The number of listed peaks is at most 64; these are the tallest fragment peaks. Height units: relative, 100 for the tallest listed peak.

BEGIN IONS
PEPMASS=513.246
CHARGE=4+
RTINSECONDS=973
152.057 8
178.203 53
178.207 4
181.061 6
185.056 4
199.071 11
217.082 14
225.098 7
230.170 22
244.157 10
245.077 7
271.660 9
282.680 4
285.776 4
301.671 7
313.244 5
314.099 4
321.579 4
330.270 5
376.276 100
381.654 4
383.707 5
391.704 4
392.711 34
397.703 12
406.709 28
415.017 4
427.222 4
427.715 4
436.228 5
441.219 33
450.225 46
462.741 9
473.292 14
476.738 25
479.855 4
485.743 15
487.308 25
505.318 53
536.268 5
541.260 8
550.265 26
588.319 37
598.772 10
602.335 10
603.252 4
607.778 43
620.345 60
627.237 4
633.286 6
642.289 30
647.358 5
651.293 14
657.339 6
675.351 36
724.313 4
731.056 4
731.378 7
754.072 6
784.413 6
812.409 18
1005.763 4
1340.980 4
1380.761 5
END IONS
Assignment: K(tmt)DDSHSAEDSEDEK(tmt) (85%); alternatively (tmt)-KDDSHSAEDSEDEK(tmt) (10%)
PTMs: a TMT 6/10/11-plex tag on K1 and a TMT 6/10/11-plex tag on K14 | Formula: C77[13C]8H134N20[15N]2O36 | Calculated mass: 2048.9540 Da | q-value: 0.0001 | Protein match: Nuclear ubiquitous casein and cyclin-dependent kinase substrate 1 (Nucks1, Q80XU3) | Residues whose order the peaks leave open: K1-D2
Assigned peaks for the first candidate: 376.276 y1+; 505.318 y2+; 620.345 y3+; 473.292 b2+; 588.319 b3+; 675.351 b4+; 812.409 b5+; 406.709 b5++; 450.225 b6++; 485.743 b7++; 550.265 b8++; 607.778 b9++; 651.293 b10++; 487.308 y2-H2O+; 244.157 y2-H2O++; 602.335 y3-H2O+; 301.671 y3-H2O++; 731.378 y4-H2O+; 657.339 b4-H2O+; 397.703 b5-H2O++; 441.219 b6-H2O++; 476.738 b7-H2O++; 541.260 b8-H2O++; 598.772 b9-H2O++; 642.289 b10-H2O++; 330.270 a1+; 647.358 a4+; 784.413 a5+; 199.071 int. SE-H2O; 217.082 int. SE; 225.098 int. SH; 245.077 int. ED; 230.170 intact tag

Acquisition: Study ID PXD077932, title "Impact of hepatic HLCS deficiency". Taxonomy: Mus musculus. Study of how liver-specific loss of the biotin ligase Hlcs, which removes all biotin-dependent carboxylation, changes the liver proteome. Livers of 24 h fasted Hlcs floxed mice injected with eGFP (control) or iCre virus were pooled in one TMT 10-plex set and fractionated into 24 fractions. Recorded for this sample: run type: fraction series; material: liver; genotype: Hlcs floxed; time: 24 h fasted; tmt mix: eGFP-injected control and iCre-injected Hlcs liver knockout; fraction: 19. The proteins underwent trypsin digestion. How were the spectra acquired? On Orbitrap Fusion Lumos, using HCD.